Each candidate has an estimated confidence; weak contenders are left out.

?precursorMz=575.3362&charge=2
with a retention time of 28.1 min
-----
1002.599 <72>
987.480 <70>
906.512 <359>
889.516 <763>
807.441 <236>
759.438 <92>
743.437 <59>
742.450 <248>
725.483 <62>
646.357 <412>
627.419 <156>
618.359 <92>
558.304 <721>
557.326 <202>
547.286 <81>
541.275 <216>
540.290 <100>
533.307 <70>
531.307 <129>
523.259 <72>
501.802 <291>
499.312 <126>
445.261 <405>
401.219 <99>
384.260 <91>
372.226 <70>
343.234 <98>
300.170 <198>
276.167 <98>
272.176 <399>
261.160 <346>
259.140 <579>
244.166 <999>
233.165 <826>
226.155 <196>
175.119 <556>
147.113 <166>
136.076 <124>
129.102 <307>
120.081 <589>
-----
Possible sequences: {"FLFDKGVVPK": "99%"}
Formula: C57H88N12O13
Precursor mass error: -1.3 ppm
Backbone bonds with an ion: 7 of 9
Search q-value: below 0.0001
Protein: Leucine--tRNA ligase (leuS, F0RDI9)
Species: Cellulophaga lytica
Order taken from the database: K5-V7
Interpreted peaks: 120.081: F immonium, 129.102: y1-18, 147.113: y1, 226.155: y2-18, 233.165: a2, 244.166: y2, 261.160: b2, 343.234: y3, 384.260: int(KGVV), 445.261: y8(2+), 501.802: y9(2+), 523.259: b4, 627.419: y6, 742.450: y7, 807.441: b7, 889.516: y8, 906.512: b8, 1002.599: y9

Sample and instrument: Species listed for the study: Cellulophaga lytica and Pseudosulfitobacter pseudonitzschiae. Conditions of this sample: material: cells from agar colonies; medium: RMAR agar (1.2% agar). Protein cleavage by trypsin. Peptides were fragmented with HCD and the spectra were recorded on Orbitrap Exploris 480.